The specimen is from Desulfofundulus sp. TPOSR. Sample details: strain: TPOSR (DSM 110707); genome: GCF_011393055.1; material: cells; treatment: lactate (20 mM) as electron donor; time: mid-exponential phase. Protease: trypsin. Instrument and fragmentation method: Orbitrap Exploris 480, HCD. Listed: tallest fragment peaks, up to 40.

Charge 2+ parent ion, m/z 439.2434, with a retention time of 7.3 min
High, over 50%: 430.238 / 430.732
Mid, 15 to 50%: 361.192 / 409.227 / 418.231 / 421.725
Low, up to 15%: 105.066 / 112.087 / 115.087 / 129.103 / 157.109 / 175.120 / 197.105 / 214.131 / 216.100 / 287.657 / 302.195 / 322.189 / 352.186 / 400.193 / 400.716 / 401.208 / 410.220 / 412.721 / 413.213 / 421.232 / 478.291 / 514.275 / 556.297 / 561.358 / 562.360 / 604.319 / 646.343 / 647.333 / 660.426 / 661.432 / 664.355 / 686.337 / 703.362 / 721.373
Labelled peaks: 175.120: y1 | 322.189: y2 | 478.291: y3 | 664.355: y5 | 214.131: b2 | 400.193: b4 | 556.297: b5 | 703.362: b6 | 352.186: b6^2+ | 157.109: y1-H2O | 646.343: y5-H2O | 647.333: y5-NH3 | 197.105: b2-NH3 | 686.337: b6-NH3 | 430.238: prec-H2O^2+ | 430.732: prec-NH3^2+ | 112.087: immonium R-NH3
Proposed peptide: GRADRFR
Conf.: 98%
Modifications: none; Formula: C36H60N16O10; Intensity explained: 59%; Cleavages seen: 4 of 6; Measured neutral mass: 876.472 Da; Order not fixed by the main ion series: G1-R2, A3-D4